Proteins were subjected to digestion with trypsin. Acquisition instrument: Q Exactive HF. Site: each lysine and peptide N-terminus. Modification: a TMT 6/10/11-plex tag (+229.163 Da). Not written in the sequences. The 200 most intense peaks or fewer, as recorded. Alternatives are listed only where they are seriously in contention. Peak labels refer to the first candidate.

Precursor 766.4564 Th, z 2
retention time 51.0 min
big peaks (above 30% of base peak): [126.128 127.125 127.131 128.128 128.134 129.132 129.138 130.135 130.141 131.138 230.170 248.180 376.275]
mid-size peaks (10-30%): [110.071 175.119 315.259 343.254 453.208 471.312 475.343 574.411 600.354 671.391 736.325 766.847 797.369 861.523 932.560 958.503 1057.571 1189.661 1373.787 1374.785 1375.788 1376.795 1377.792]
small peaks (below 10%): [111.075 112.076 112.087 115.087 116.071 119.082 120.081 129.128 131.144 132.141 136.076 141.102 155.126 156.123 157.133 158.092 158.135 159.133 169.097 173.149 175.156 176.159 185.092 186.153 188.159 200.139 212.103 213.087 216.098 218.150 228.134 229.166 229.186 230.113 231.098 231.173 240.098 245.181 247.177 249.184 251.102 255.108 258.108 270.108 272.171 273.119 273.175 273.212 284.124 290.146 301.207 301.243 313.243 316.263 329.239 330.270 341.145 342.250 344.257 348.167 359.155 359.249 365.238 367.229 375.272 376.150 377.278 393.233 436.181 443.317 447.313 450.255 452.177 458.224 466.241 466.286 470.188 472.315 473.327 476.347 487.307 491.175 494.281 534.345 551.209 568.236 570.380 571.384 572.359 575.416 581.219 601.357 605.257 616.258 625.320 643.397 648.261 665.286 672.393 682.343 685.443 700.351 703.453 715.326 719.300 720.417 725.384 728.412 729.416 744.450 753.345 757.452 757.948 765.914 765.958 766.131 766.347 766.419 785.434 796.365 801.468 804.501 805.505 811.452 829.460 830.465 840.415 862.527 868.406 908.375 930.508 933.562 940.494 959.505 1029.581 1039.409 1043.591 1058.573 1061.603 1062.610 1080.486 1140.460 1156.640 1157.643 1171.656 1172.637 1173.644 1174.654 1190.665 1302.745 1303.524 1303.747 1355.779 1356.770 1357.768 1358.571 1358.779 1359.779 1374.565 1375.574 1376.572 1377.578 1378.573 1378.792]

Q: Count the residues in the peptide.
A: The peptide has 10 residues.

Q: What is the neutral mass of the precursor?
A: 1530.898 Da, from (m/z − 1.00728) × 2.

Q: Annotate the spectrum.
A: tag ion at 230.170, reporter at 130.135, reporter at 128.134, reporter at 130.141, reporter at 129.138, reporter at 128.128, reporter at 129.132, reporter at 131.138, reporter at 127.125, reporter at 126.128, reporter at 127.131, y1 at 376.275, b1 at 343.254, a1 at 315.259, b7 at 958.503, b3 at 600.354, y2 at 475.343, b2 at 471.312, b8 at 1057.571, y7 at 932.560, y3 at 574.411, y6 at 861.523, b4 at 671.391, y9 at 1189.661, b9 at 1156.640, a3 at 572.359, y8 at 1061.603, b5 at 728.412, precursor-H2O(2+) at 757.452, y4 at 703.453, tag ion 13C at 231.173, b6 at 829.460, b7 13C at 959.505, y9-NH3 at 1172.637, y5 at 804.501, y1 13C at 377.278, precursor-H2O(2+) 13C at 757.948, internal-AGT at 230.113, b8 13C at 1058.573, y9 13C at 1190.665, b9 13C at 1157.643, y6 13C at 862.527, a7 at 930.508, b3 13C at 601.357, y9-H2O at 1171.656, a4 at 643.397, y7 13C at 933.562, internal-AGT-H2O at 212.103, a2 at 443.317, a6 at 801.468, a8 at 1029.581, b4 13C at 672.393, y9-NH3 13C2 at 1174.654, internal-EAG at 258.108, b6-H2O at 811.452, b7-H2O at 940.494, b6 13C at 830.465, y2 13C at 476.347, b2 13C at 472.315, reporter at 131.144, b1 13C at 344.257, a1 13C at 316.263, y9-NH3 13C at 1173.644, y8-H2O at 1043.591, y8 13C at 1062.610, y3 13C at 575.416, y4-H2O at 685.443, reporter 13C at 132.141, reporter at 129.128, internal-EAG-H2O at 240.098, internal-EAGT at 359.155, b5 13C at 729.416, y1-NH3 at 359.249, y5 13C at 805.505

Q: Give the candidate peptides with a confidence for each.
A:
1) IQEAGTEVVK (prob. 0.99)
Likely co-fragmented peptide: YTMGDAPDYDR [z=2] - y1 at 175.119, y2 at 290.146, y3 at 453.208, b2 at 494.281, y4 at 568.236, b3 at 625.320, y5 at 665.286, b4 at 682.343, y6 at 736.325, b5 at 797.369, b6 at 868.406, y8 at 908.375, y9 at 1039.409, b8 at 1080.486, y10 at 1140.460, b10 at 1358.571